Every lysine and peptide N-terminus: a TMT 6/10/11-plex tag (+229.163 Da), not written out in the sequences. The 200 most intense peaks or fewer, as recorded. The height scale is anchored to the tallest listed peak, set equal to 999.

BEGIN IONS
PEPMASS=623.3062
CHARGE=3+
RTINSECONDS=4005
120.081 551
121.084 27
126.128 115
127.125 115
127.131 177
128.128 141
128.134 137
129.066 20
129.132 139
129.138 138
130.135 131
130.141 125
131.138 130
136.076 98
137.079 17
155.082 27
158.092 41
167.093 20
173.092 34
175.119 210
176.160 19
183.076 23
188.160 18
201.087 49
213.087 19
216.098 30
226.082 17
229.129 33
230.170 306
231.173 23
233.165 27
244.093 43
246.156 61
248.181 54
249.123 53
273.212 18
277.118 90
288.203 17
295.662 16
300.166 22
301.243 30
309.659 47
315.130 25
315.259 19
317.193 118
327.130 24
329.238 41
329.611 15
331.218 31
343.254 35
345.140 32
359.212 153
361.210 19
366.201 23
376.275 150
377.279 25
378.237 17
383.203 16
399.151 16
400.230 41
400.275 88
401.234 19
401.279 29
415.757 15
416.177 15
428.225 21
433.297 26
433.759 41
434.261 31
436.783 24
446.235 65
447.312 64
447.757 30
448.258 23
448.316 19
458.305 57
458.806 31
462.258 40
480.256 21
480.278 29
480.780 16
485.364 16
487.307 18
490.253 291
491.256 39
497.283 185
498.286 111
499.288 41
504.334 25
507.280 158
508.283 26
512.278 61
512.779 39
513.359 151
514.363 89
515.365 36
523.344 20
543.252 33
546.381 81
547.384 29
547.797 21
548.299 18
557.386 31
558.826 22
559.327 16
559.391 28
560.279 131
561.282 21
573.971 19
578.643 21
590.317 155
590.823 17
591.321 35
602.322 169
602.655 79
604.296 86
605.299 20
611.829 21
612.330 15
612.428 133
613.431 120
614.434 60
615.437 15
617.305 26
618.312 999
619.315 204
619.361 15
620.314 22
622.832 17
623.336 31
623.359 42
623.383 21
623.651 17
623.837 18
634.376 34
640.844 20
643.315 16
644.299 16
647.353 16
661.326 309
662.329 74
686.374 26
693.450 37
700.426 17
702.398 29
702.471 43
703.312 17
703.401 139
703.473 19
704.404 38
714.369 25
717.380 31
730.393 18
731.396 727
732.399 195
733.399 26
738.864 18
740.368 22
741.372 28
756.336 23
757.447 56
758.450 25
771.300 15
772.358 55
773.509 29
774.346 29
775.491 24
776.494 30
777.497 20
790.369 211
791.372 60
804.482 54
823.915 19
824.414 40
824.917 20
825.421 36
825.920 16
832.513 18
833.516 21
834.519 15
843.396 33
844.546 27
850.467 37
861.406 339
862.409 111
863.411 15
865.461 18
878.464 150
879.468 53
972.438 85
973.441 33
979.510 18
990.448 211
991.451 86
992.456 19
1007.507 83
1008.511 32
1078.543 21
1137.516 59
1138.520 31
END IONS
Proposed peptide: EMQLFEAETNEAAR
Conf.: 99%
Modified residues: only the fixed ones
Precursor mass error: -0.9 ppm
Intensity explained: 66%
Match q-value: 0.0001
Observed mass: 1866.897 Da
Residues whose order the peaks leave open: none
Peak identities: 175.119 = y1, 246.156 = y2, 317.193 = y3, 446.235 = y4, 560.279 = y5, 661.326 = y6, 790.369 = y7, 861.406 = y8, 990.448 = y9, 1137.516 = y10, 359.212 = b1, 490.253 = b2, 618.312 = b3, 731.396 = b4, 878.464 = b5, 1007.507 = b6, 1078.543 = b7, 158.092 = y1-NH3, 229.129 = y2-NH3, 300.166 = y3-NH3, 428.225 = y4-H2O, 543.252 = y5-NH3, 643.315 = y6-H2O, 644.299 = y6-NH3, 772.358 = y7-H2O, 843.396 = y8-H2O, 972.438 = y9-H2O, 714.369 = b4-NH3, 331.218 = a1, 462.258 = a2, 590.317 = a3, 703.401 = a4, 850.467 = a5, 979.510 = a6, 617.305 = precursor-H2O 3+, 173.092 = EA-CO internal, 183.076 = EA-H2O internal, 201.087 = EA internal, 216.098 = TN internal, 226.082 = NE-H2O internal, 244.093 = NE internal, 249.123 = FE-CO internal, 277.118 = FE internal, 315.130 = NEA internal, 327.130 = ETN-H2O internal, 345.140 = ETN internal, 416.177 = AETN internal, 120.081 = F immonium, 230.170 = whole tag, 126.128 = reporter ion, 127.125 = reporter ion, 127.131 = reporter ion, 128.128 = reporter ion, 128.134 = reporter ion, 129.132 = reporter ion, 129.138 = reporter ion, 130.135 = reporter ion, 130.141 = reporter ion, 131.138 = reporter ion, 121.084 = F immonium isotope, 231.173 = whole tag isotope, 491.256 = b2 isotope, 561.282 = y5 isotope, 591.321 = a3 isotope, 619.315 = b3 isotope, 620.314 = b3 2nd isotope, 662.329 = y6 isotope, 704.404 = a4 isotope, 732.399 = b4 isotope, 733.399 = b4 2nd isotope, 791.372 = y7 isotope, 862.409 = y8 isotope, 863.411 = y8 2nd isotope, 879.468 = b5 isotope, 973.441 = y9-H2O isotope, 991.451 = y9 isotope, 992.456 = y9 2nd isotope, 1008.511 = b6 isotope, 1138.520 = y10 isotope

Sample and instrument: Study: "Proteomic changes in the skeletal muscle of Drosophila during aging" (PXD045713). This sample is of Drosophila melanogaster origin. Conditions of this sample: run type: fraction series; strain: w1118; material: thorax (skeletal muscle), male; mixed conditions: age 1 week and 8 weeks; fraction: 6. For digestion, trypsin was used. The peptide ions were fragmented by HCD; the mass spectrometer was Orbitrap Fusion.